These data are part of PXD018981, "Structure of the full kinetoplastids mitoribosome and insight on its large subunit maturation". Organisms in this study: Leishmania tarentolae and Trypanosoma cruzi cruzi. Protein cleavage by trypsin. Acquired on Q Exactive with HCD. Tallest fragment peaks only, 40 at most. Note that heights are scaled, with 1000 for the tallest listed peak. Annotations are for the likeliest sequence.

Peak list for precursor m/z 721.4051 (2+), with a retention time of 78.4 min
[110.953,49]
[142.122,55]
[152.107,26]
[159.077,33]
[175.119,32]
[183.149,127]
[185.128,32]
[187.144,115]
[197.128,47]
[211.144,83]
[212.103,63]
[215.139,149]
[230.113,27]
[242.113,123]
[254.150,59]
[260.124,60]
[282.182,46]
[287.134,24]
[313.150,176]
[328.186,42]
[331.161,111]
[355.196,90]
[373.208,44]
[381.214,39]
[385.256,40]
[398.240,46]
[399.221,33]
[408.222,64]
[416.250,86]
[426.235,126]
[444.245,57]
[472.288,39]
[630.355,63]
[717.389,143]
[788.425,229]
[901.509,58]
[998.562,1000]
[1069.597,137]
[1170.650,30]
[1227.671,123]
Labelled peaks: 175.119 = y1; 385.256 = y3; 472.288 = y4; 630.355 = y6; 717.389 = y7; 788.425 = y8; 901.509 = y9; 998.562 = y10; 1069.597 = y11; 1170.650 = y12; 1227.671 = y13; 215.139 = b2; 373.208 = b4; 444.245 = b5; 197.128 = b2-H2O; 254.150 = b3-H2O; 355.196 = b4-H2O; 426.235 = b5-H2O; 187.144 = a2; 416.250 = a5; 159.077 = internal-TG; 183.149 = internal-PI-CO; 185.128 = internal-IA; 211.144 = internal-PI; 212.103 = internal-GTA-H2O; 230.113 = internal-GTA; 242.113 = internal-TGT-H2O; 260.124 = internal-TGT; 282.182 = internal-API; 331.161 = internal-TGTA
Candidates, best first:
* LTGTAPIASSASPLR, probability 0.99
Mods: none
Theoretical neutral mass: 1440.7936 Da
Error: +1.4 ppm
Bond coverage: 11 of 14
From protein: Uncharacterized protein (LtaPh_2214500, A0A640KHV4)
Location: 361-375
Observed mass: 1440.796 Da
Order not fixed by the main ion series: L1-T2, S10-A11, P13-L14